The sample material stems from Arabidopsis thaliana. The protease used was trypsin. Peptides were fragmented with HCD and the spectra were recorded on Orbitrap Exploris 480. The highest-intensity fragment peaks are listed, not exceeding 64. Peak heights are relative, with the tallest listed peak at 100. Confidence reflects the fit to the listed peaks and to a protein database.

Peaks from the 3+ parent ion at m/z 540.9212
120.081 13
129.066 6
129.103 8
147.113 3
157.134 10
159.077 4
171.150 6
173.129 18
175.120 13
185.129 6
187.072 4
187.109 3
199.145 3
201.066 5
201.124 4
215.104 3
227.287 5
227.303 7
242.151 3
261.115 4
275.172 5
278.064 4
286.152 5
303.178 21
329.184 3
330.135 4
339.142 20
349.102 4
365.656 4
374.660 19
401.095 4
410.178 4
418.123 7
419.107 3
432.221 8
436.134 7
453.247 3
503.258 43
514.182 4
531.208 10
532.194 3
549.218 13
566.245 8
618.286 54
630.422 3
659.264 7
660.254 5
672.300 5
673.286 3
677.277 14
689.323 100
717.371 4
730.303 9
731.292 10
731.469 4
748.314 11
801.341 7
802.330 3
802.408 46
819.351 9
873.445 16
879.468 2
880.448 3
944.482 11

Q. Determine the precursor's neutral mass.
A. 1619.742 Da, calculated as (m/z − 1.00728) × 3.

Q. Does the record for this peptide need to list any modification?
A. Yes: methylthio (MMTS) blocking on C2.

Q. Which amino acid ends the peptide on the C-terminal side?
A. Arginine, symbol R.

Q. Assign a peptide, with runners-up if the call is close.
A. QC[Methylthio]ASLQAAIADAEQR
Probability correct: 0.99

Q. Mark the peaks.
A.
  175.120 y1
  303.178 y2
  432.221 y3
  503.258 y4
  618.286 y5
  689.323 y6
  802.408 y7
  873.445 y8
  944.482 y9
  278.064 b2
  349.102 b3
  436.134 b4
  549.218 b5
  677.277 b6
  748.314 b7
  819.351 b8
  286.152 y2-NH3
  672.300 y6-NH3
  418.123 b4-H2O
  419.107 b4-NH3
  531.208 b5-H2O
  532.194 b5-NH3
  659.264 b6-H2O
  660.254 b6-NH3
  730.303 b7-H2O
  731.292 b7-NH3
  801.341 b8-H2O
  802.330 b8-NH3
  157.134 int(AI-CO)
  159.077 int(AS)
  173.129 int(SL-CO)
  185.129 int(AI)
  187.072 int(AD)
  201.124 int(SL)
  242.151 int(LQ)
  329.184 int(SLQ)

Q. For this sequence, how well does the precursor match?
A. The m/z calculates to 540.9205, so the error is +1.4 ppm.

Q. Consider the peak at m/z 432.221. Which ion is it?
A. At m/z 432.221 the ion is y3, which denotes the last 3 residues (EQR), charge 1+.

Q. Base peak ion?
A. Peak m/z 689.323 -> y6: the last 6 residues (ADAEQR), charge 1+.